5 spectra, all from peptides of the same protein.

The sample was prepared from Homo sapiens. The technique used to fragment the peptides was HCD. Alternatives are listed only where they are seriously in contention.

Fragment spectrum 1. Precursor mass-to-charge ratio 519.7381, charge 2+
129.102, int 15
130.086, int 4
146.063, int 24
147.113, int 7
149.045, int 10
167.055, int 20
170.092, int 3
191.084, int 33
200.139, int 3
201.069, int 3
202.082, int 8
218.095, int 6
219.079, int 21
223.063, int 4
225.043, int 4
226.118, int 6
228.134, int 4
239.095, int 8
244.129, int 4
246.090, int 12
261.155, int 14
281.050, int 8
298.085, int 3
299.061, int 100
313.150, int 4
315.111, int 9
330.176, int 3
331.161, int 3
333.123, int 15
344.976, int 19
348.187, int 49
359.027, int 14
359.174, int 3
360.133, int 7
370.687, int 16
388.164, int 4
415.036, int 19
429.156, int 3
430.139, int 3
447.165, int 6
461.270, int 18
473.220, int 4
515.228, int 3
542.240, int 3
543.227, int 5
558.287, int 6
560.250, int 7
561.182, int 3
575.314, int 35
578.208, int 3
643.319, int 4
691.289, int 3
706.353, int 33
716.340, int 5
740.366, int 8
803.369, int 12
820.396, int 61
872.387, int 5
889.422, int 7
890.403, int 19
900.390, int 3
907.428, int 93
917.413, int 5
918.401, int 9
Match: MSNMNISNK
Assignment confidence: almost certain
What each peak is:
m/z 129.10: y1-18
m/z 130.09: y1-17
m/z 147.11: y1
m/z 191.08: a2
m/z 200.14: internal-NI-28
m/z 201.07: b2-18
m/z 202.08: internal-SN
m/z 218.10: internal-NM-28
m/z 219.08: b2
m/z 228.13: internal-NI
m/z 244.13: y2-17
m/z 246.09: internal-NM
m/z 261.16: y2
m/z 315.11: b3-18
m/z 330.18: y3-18
m/z 331.16: y3-17
m/z 333.12: b3
m/z 348.19: y3
m/z 359.17: internal-MNI
m/z 360.13: internal-NMN
m/z 447.17: internal-SNMN
m/z 461.27: y4
m/z 473.22: internal-NMNI
m/z 558.29: y5-17
m/z 561.18: b5-17
m/z 575.31: y5
m/z 578.21: b5
m/z 691.29: b6
m/z 706.35: y6
m/z 803.37: y7-17
m/z 820.40: y7
m/z 889.42: y8-18
m/z 890.40: y8-17
m/z 907.43: y8

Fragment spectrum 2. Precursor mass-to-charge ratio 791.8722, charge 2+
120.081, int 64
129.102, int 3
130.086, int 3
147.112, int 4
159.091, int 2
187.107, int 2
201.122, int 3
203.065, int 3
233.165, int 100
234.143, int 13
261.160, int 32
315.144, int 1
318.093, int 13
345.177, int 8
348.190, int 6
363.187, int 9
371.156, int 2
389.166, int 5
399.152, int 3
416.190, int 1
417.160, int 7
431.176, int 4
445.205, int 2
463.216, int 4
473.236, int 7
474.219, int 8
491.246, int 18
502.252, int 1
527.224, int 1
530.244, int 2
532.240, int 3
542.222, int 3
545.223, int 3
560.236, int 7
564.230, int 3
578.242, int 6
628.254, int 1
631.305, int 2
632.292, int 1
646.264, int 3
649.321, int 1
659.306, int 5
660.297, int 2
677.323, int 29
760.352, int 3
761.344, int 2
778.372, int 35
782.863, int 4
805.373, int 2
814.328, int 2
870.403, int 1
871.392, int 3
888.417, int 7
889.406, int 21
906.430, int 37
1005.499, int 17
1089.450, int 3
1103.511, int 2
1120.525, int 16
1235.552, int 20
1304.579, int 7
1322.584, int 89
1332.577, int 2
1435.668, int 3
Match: FLSDDVQTWQESK
Assignment confidence: almost certain
What each peak is:
m/z 120.08: immonium F
m/z 129.10: y1-18
m/z 130.09: y1-17
m/z 147.11: y1
m/z 159.09: immonium W
m/z 201.12: internal-LS
m/z 203.07: internal-SD
m/z 233.17: a2
m/z 234.14: y2
m/z 261.16: b2
m/z 315.14: internal-WQ
m/z 318.09: internal-SDD
m/z 345.18: y3-18
m/z 348.19: b3
m/z 363.19: y3
m/z 416.19: internal-QTW
m/z 417.16: internal-SDDV
m/z 431.18: internal-LSDD
m/z 445.21: b4-18
m/z 463.22: b4
m/z 473.24: y4-18
m/z 474.22: y4-17
m/z 491.25: y4
m/z 560.24: b5-18
m/z 578.24: b5
m/z 659.31: b6-18
m/z 660.30: y5-17
m/z 761.34: y6-17
m/z 778.37: y6
m/z 782.86: p-18(2+)
m/z 805.37: b7
m/z 888.42: b8-18
m/z 1005.50: y8
m/z 1103.51: y9-17
m/z 1120.53: y9
m/z 1235.55: y10
m/z 1304.58: y11-18
m/z 1322.58: y11
m/z 1332.58: b11-17
m/z 1435.67: y12

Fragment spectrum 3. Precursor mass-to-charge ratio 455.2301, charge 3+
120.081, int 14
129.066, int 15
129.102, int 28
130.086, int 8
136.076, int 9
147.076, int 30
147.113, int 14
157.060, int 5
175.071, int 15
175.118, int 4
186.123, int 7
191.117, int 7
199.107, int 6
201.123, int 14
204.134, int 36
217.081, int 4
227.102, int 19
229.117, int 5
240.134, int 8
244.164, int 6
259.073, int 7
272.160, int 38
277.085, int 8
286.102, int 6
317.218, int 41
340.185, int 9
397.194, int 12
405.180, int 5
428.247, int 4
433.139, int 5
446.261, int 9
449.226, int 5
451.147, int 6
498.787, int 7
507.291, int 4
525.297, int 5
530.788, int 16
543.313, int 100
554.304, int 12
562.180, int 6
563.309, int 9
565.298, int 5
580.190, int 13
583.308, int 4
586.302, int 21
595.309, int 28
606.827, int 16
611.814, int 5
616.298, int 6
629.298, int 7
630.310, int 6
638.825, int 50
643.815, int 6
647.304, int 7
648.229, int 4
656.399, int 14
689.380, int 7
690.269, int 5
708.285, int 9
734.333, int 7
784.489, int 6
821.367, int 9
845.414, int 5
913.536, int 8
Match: SSEM[+15.9949]EKIPEIGK
Assignment confidence: almost certain
What each peak is:
m/z 129.10: y1-18
m/z 130.09: y1-17
m/z 147.08: a2
m/z 147.11: y1
m/z 157.06: b2-18
m/z 175.07: b2
m/z 186.12: y2-18
m/z 199.11: internal-PE-28
m/z 204.13: y2
m/z 217.08: internal-SE
m/z 227.10: internal-PE
m/z 259.07: internal-EM[+15.9949]-18
m/z 272.16: y5(2+)
m/z 277.09: internal-EM[+15.9949]
m/z 286.10: b3-18
m/z 317.22: y3
m/z 340.19: internal-IPE
m/z 405.18: internal-M[+15.9949]EK
m/z 428.25: y4-18
m/z 433.14: b4-18
m/z 446.26: y4
m/z 449.23: p-18(3+)
m/z 451.15: b4
m/z 498.79: y9-64(2+)
m/z 525.30: y5-18
m/z 530.79: y9(2+)
m/z 543.31: y5
m/z 562.18: b5-18
m/z 563.31: y10-64(2+)
m/z 580.19: b5
m/z 586.30: y10-18(2+)
m/z 595.31: y10(2+)
m/z 606.83: y11-64(2+)
m/z 630.31: y11-17(2+)
m/z 638.83: y11(2+)
m/z 656.40: y6
m/z 690.27: b6-18
m/z 708.29: b6
m/z 784.49: y7
m/z 821.37: b7
m/z 913.54: y8

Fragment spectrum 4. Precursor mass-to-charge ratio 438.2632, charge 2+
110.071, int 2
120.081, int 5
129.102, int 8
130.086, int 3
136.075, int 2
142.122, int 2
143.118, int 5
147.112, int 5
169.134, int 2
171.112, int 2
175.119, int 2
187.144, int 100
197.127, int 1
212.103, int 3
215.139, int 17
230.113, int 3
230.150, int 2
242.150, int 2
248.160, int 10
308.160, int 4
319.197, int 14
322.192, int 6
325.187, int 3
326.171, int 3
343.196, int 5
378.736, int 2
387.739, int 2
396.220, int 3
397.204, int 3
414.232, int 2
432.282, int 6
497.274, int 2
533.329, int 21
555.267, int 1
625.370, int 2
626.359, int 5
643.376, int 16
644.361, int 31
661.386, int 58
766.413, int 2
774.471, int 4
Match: TLQTIATK
Assignment confidence: almost certain
What each peak is:
m/z 129.10: y1-18
m/z 130.09: y1-17
m/z 147.11: y1
m/z 187.14: a2
m/z 197.13: b2-18
m/z 212.10: internal-QT-18
m/z 215.14: b2
m/z 230.11: internal-QT
m/z 230.15: y2-18
m/z 242.15: internal-LQ
m/z 248.16: y2
m/z 319.20: y3
m/z 322.19: y6-18(2+)
m/z 325.19: b3-18
m/z 326.17: b3-17
m/z 343.20: b3
m/z 378.74: y7-18(2+)
m/z 387.74: y7(2+)
m/z 414.23: internal-QTIA
m/z 432.28: y4
m/z 533.33: y5
m/z 643.38: y6-18
m/z 644.36: y6-17
m/z 661.39: y6
m/z 774.47: y7

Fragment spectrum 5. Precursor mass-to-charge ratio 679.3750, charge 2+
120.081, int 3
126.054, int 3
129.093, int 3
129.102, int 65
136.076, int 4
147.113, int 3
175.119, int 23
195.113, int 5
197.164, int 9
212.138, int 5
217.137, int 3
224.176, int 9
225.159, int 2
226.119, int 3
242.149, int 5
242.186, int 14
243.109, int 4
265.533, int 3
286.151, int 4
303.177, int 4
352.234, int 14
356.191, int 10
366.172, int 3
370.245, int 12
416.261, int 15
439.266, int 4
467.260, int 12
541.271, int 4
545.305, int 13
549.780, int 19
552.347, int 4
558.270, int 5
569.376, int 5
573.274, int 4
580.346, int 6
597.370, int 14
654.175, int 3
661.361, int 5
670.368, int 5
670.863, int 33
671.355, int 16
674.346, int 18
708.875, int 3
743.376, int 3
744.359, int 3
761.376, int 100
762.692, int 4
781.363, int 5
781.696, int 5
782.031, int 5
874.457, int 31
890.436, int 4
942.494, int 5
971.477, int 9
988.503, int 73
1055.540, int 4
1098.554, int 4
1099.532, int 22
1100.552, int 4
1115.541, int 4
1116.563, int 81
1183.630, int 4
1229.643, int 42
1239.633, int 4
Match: KLQNISEELQR
Assignment confidence: almost certain
What each peak is:
m/z 175.12: y1
m/z 224.18: b2-18
m/z 225.16: b2-17
m/z 242.15: internal-LQ
m/z 242.19: b2
m/z 243.11: internal-QN
m/z 286.15: y2-17
m/z 303.18: y2
m/z 352.23: b3-18
m/z 356.19: internal-LQN
m/z 370.25: b3
m/z 416.26: y3
m/z 467.26: b4-17
m/z 545.31: y4
m/z 549.78: y9-18(2+)
m/z 569.38: a5
m/z 580.35: b5-17
m/z 597.37: b5
m/z 670.37: p-18(2+)
m/z 670.86: p-17(2+)
m/z 674.35: y5
m/z 761.38: y6
m/z 874.46: y7
m/z 942.49: b8
m/z 971.48: y8-17
m/z 988.50: y8
m/z 1098.55: y9-18
m/z 1099.53: y9-17
m/z 1116.56: y9
m/z 1183.63: b10
m/z 1229.64: y10

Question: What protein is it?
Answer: C-type lectin domain family 12 member A (CLEC12A, Q5QGZ9).

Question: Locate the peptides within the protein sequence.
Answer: SSEMEKIPEIGK (15-26), KLQNISEELQR (77-87), MSNMNISNK (94-102), TLQTIATK (109-116), FLSDDVQTWQESK (146-158).

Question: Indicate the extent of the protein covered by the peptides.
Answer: Coverage = 53/265 residues = 20%.